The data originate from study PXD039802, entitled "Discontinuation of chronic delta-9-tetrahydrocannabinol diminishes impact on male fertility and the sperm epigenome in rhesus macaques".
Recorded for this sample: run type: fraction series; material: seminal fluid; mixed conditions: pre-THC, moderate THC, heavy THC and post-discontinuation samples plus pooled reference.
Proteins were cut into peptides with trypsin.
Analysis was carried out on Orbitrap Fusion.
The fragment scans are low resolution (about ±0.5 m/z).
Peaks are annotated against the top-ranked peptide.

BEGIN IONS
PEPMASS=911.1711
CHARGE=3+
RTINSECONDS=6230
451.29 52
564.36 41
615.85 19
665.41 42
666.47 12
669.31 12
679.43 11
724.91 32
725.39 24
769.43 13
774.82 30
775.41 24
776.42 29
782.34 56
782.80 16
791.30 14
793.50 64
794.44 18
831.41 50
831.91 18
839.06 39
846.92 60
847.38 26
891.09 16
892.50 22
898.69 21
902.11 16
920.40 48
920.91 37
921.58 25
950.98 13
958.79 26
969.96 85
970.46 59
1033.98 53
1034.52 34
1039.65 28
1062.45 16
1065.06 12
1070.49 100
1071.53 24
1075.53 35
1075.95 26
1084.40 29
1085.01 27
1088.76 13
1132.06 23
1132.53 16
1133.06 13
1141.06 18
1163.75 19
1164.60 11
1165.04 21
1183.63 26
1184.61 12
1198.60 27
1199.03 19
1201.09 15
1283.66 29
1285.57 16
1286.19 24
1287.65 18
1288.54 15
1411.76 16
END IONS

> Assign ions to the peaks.
1070.49 b6
969.96 b13++
793.50 y4
846.92 b11++
782.34 b10++
1033.98 b14++
451.29 y1
831.41 y11++
920.40 b12++
665.41 y3
564.36 y2
1075.53 b15-H2O++
724.91 b9++
774.82 y10++
1283.66 y8
776.42 y4-NH3
1084.40 b15++
1039.65 y6
1183.63 b7
1071.53 b6 isotope
1132.06 b16-H2O++
892.50 y5
1165.04 y16++
794.44 y4 isotope
1141.06 b16++
1411.76 y9
666.47 y3 isotope
1184.61 b7 isotope
679.43 b3

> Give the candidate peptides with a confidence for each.
(+304.21)-VFQYIDLHQDEFVQTLK(+304.21)
Certainty: 99%

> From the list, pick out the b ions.
b3, b6, b7, b9, b10, b11, b12, b13, b14, b15 and b16.

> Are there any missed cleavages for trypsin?
No site was missed.

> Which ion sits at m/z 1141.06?
At m/z 1141.06: b16++, corresponding to the first 16 residues (VFQYIDLHQDEFVQTL), charge 2+.

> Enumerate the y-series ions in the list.
y1, y2, y3, y4, y5, y6, y8, y9, y10, y11 and y16.